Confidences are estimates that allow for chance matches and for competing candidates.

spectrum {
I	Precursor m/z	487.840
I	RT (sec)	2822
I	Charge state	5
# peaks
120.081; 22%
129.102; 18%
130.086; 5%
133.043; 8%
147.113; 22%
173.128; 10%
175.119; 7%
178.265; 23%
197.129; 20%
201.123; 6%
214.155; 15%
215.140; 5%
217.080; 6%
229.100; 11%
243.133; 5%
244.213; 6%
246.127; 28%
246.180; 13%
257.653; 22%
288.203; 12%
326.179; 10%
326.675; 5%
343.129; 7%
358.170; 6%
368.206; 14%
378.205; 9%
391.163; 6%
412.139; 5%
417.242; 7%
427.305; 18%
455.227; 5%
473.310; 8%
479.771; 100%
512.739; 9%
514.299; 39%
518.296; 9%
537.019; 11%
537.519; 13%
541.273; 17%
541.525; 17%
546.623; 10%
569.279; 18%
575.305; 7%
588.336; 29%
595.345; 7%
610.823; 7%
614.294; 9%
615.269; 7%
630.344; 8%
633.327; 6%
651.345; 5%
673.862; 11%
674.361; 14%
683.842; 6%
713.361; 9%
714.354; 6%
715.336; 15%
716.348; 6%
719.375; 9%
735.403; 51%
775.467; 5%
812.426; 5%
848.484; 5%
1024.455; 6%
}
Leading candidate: C(+57.02)IC(+57.02)NHLSLATKLDEEHPELR [firm, 99%]
Modified residues: carbamidomethylation on C1 and carbamidomethylation on C3 | Molecular formula: C102H167N31O34S2 | Monoisotopic mass: 2434.1733 Da | Explained intensity: 27% | Bonds covered: 13 of 19 | Protein: Secernin-1 (Scrn1, Q9CZC8) | Location: 186-205 | Organism: Mus musculus | Observed mass: 2434.164 Da | Stretches of unproven order: C1-H5, S7-L8
Peak identities: 133.04 (a1+) | 175.12 (y1+) | 246.13 (a2+) | 257.65 (y4++) | 288.20 (y2+) | 326.18 (y5++) | 343.13 (b5++) | 391.16 (b6-NH3++) | 412.14 (int(C(+57.02)NH)) | 417.24 (y3+) | 455.23 (y7++) | 512.74 (y8++) | 514.30 (y4+) | 546.62 (y14+++) | 569.28 (y9++) | 633.33 (y10++) | 651.35 (y5+) | 683.84 (y11++) | 719.38 (y12++) | 1024.46 (y8+)

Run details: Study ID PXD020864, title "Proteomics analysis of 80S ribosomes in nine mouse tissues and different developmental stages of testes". Source species: Mus musculus. Sample conditions: material: brain; time: adult; extract: 80S ribosome (monosome) proteins. Cleaved with trypsin. Note that the data were acquired on Orbitrap Fusion Lumos with HCD fragmentation.